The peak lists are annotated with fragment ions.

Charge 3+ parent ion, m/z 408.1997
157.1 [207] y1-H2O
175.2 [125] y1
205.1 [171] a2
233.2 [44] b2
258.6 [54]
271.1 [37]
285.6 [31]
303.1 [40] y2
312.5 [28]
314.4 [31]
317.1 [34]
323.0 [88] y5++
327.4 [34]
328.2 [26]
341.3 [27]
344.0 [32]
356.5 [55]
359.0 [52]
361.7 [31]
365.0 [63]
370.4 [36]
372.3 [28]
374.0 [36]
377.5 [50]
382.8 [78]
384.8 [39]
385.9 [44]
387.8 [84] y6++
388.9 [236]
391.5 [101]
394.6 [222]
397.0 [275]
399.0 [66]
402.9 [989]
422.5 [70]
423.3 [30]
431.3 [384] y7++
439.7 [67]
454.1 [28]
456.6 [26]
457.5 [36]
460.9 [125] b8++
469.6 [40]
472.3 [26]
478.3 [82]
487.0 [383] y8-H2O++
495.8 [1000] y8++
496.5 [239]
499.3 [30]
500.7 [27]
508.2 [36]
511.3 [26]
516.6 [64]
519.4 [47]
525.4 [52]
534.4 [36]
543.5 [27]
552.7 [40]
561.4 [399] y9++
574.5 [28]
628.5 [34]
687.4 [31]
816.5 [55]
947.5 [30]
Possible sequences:
1. TMESEEGRKR (0.99)
Modifications: none | Chemical formula: C47H83N17O19S | Precursor mass error: +0.1 ppm | Protein: sphingomyelin phosphodiesterase (SMPD3, A0A6J0UT52) | Location: 580-589 | Observed mass: 1221.577 Da | Residues the ladder does not order: E6-R8

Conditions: The sample derives from Pogona vitticeps. Protein cleavage by trypsin. The experiment used Orbitrap Fusion Lumos as its mass spectrometer. Fragments were measured at unit resolution, so match them within 0.5 m/z.